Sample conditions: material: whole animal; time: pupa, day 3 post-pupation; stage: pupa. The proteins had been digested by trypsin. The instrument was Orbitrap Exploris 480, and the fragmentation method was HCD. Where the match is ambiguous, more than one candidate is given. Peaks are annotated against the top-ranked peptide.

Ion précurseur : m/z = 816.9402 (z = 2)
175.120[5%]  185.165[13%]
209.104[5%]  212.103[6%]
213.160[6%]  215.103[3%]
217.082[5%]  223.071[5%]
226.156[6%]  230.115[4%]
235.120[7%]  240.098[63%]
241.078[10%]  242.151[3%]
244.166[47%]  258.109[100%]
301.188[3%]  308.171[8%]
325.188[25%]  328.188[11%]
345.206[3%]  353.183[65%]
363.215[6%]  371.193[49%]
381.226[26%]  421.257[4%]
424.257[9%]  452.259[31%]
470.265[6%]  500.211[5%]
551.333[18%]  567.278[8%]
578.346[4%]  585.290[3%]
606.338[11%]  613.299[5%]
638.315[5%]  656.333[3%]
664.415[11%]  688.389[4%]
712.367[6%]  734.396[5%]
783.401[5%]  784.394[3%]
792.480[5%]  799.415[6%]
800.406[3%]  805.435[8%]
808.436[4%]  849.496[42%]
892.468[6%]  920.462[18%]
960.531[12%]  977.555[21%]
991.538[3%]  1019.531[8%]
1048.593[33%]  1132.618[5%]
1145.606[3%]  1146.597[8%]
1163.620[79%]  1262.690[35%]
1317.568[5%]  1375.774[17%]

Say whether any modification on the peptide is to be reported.
Modifications to report: none.

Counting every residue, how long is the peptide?
15 residues long.

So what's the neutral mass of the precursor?
Neutral mass = 2 × (m/z − 1.00728) = 1631.866 Da.

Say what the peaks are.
{"y2 +PK": 244.17, "y3 +H": 381.23, "y4 +A": 452.26, "y5 +V": 551.33, "y6 +I": 664.42, "y7 +Q": 792.48, "y8 +G": 849.50, "y9 +Q": 977.56, "y10 +A": 1048.59, "y11 +D": 1163.62, "y12 +V": 1262.69, "y13 +L": 1375.77, "y13^2": 688.39, "b2 +EQ": 258.11, "b3 +L": 371.19, "b4 +V": 470.27, "b5 +D": 585.29, "b6 +A": 656.33, "b7 +Q": 784.39, "y2-H2O": 226.16, "y3-H2O": 363.22, "y9-NH3": 960.53, "y11-H2O": 1145.61, "y11-NH3": 1146.60, "b2-H2O": 240.10, "b3-H2O": 353.18, "b5-H2O": 567.28, "b6-H2O": 638.32, "a2": 230.12, "int(LV-CO)": 185.17, "int(AH)": 209.10, "int(LV)": 213.16, "int(VD)": 215.10, "int(HP)": 235.12, "int(QL)": 242.15, "int(VAH)": 308.17, "int(LVD)": 328.19, "int(IVAH)": 421.26}

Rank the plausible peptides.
{"EQLVDAQGQIVAHPK": "very high, 99%"}

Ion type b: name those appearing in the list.
b2, b3, b4, b5, b6 and b7.

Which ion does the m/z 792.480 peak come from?
m/z 792.480 is labelled y7, which refers to the last 7 residues (QIVAHPK), charge 1+.

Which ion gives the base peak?
It is b2 at m/z 258.109: the first 2 residues (EQ), charge 1+.